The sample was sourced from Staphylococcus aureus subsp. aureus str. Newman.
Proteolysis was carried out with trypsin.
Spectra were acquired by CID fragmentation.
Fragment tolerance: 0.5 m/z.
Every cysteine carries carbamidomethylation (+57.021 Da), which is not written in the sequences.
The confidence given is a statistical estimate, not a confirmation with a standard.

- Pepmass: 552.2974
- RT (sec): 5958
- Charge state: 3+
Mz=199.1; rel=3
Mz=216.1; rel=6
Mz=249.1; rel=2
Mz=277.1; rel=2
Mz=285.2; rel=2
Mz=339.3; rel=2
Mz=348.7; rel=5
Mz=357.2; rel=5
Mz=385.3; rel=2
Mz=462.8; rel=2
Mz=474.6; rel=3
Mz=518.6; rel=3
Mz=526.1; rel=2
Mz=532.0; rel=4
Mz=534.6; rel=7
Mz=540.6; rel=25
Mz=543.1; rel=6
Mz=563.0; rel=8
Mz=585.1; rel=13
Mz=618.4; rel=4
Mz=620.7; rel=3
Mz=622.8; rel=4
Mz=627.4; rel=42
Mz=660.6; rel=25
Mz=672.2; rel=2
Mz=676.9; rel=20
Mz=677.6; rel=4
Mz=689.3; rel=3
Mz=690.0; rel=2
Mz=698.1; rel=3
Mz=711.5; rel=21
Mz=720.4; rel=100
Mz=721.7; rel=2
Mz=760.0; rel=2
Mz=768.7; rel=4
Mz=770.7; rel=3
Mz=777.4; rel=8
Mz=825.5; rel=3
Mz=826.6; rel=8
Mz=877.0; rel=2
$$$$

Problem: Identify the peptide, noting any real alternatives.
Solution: TNSVESLLDDK(+8)FIR(+10)
Probability: 99%

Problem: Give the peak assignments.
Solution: 462.8 (y7(2+)) | 563.0 (y9(2+)) | 627.4 (y10(2+)) | 676.9 (y11(2+)) | 720.4 (y12(2+)) | 777.4 (y13(2+)) | 216.1 (b2) | 711.5 (y12-18(2+)) | 199.1 (b2-17)

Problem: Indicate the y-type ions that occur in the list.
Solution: y7, y9, y10, y11, y12 and y13.

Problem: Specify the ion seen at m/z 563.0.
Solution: m/z 563.0 is y9(2+): the last 9 residues (SLLDDKFIR), charge 2+.

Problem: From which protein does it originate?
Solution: Probable glycine dehydrogenase (decarboxylating) subunit 2 (gcvPB, A6QH79), residues 29 to 42.

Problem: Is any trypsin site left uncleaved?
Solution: No missed sites.